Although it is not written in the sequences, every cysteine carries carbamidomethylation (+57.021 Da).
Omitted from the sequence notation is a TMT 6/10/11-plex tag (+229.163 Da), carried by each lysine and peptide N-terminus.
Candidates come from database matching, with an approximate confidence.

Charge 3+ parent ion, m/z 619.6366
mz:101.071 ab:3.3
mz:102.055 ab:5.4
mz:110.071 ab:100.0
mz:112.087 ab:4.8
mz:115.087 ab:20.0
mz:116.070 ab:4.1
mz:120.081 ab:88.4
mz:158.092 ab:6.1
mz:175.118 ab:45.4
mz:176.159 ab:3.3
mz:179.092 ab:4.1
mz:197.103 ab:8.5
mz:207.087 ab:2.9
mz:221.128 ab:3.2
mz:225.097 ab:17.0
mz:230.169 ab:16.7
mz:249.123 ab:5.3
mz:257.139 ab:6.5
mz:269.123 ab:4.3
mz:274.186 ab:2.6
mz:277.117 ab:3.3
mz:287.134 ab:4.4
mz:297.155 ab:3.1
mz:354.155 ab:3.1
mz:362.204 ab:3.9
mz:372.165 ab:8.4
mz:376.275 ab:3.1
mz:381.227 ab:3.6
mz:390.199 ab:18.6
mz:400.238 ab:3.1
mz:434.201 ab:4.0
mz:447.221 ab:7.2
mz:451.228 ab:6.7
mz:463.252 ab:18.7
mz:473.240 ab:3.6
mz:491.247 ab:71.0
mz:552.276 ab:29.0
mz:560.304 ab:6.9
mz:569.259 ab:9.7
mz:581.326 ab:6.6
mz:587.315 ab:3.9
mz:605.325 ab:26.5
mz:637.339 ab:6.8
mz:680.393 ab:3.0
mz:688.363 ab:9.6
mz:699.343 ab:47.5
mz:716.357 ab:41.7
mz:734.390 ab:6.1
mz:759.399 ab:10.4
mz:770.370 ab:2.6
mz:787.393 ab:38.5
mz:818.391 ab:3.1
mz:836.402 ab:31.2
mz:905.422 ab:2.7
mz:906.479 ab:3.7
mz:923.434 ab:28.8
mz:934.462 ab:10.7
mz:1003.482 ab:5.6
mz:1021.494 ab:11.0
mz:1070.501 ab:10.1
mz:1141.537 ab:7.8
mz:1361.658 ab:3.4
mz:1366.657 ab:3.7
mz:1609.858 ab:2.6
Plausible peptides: {"CTPQAFSHFTFER": "almost certain"}
Mods: only the fixed ones
Precursor mass error: +0.1 ppm
Intensity explained: 85%
Bonds covered: 10 of 12
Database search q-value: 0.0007
From protein: Alpha-type protein kinase domain-containing protein (NEMVEDRAFT_v1g118107, A7SH28)
Residues: 191-203
Neutral mass: 1855.888 Da
Fragment annotation:
y1 175.12
y3 451.23
y4 552.28
y5 699.34
y6 836.40
y7 923.43
y8 1070.50
y9 1141.54
y11 1366.66
b1 390.20
b2 491.25
b4 716.36
b5 787.39
b6 934.46
b7 1021.49
y1-NH3 158.09
y2-NH3 287.13
y3-NH3 434.20
y6-H2O 818.39
y7-H2O 905.42
b2-H2O 473.24
b5-NH3 770.37
b7-H2O 1003.48
a1 362.20
a2 463.25
a3 560.30
a4 688.36
a5 759.40
int SH-CO 197.10
int SH-H2O 207.09
int FT-CO 221.13
int SH 225.10
int FT 249.12
int FE 277.12
int PQA 297.16
int FSH-H2O 354.16
int FSH 372.17
immonium Q 101.07
immonium E 102.06
immonium H 110.07
immonium R-NH3 112.09
immonium F 120.08
intact tag 230.17

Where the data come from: Derived from Nematostella vectensis. The proteins were cleaved with trypsin. Spectrometer: Q Exactive.